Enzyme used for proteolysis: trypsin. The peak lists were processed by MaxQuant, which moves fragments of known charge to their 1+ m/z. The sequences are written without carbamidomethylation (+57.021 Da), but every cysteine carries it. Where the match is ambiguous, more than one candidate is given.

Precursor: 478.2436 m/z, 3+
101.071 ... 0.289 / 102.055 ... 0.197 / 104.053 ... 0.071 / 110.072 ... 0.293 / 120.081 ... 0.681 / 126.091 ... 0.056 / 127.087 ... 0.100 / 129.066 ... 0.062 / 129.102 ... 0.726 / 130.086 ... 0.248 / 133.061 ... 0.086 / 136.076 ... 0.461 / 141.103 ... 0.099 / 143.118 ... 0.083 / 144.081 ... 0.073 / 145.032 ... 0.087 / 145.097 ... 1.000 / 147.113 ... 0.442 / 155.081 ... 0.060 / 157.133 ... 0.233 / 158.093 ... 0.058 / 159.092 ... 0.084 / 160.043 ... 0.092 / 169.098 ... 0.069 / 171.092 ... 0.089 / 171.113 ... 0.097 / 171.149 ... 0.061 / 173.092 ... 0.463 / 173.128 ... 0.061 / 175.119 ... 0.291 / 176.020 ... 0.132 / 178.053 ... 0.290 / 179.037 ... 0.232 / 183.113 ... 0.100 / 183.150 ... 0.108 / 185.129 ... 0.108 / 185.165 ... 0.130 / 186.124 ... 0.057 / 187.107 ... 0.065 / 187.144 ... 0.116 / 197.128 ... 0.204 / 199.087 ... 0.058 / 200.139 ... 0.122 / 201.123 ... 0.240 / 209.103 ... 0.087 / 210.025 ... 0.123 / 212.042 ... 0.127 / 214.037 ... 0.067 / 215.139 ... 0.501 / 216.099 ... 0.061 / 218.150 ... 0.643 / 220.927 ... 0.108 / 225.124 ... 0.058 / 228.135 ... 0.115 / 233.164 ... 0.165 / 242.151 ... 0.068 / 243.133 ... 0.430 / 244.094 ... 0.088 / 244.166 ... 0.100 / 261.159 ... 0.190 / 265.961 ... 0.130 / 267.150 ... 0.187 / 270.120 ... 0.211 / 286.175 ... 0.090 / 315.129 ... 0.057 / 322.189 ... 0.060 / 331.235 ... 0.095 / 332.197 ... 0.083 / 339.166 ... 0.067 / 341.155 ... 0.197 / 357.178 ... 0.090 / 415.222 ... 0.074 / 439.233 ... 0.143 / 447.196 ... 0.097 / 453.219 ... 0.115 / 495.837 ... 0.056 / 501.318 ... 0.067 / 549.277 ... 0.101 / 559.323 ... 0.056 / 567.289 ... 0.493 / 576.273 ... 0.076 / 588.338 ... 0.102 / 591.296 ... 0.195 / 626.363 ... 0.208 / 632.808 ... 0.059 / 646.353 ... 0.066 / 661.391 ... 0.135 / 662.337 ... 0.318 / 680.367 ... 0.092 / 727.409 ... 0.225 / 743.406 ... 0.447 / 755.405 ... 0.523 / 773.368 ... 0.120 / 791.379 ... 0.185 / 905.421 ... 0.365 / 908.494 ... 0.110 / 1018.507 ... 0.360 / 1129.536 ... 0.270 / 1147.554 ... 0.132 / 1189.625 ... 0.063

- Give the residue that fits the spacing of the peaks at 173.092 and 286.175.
  The gap equals 113.083 and corresponds to leucine or isoleucine (L/I), which has a residue mass of 113.084.

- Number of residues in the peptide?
  It has 13 residues.

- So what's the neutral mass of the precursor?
  Using (m/z − 1.00728) × 3, the mass is 1431.709 Da.

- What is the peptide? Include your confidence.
  TAIELNEALHAHN
Reliability: very strong

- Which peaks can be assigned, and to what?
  {"102.06": "immonium E", "110.07": "immonium H", "133.06": "y1", "145.10": "a2", "155.08": "b2-H2O", "173.09": "b2", "270.12": "y2", "286.18": "b3", "315.13": "internal NEA", "322.19": "internal ALH", "339.17": "internal ELN-H2O", "341.16": "y3", "357.18": "internal ELN", "415.22": "b4", "453.22": "y8(2+)", "591.30": "y5", "662.34": "y6", "773.37": "y7-H2O", "791.38": "y7", "905.42": "y8", "1018.51": "y9", "1129.54": "y10-H2O", "1147.55": "y10"}

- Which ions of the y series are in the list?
  y1, y2, y3, y5, y6, y7, y8, y9 and y10.

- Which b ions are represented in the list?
  b2, b3 and b4.

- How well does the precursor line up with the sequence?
  The error is -1.2 ppm relative to the theoretical m/z of 478.2442.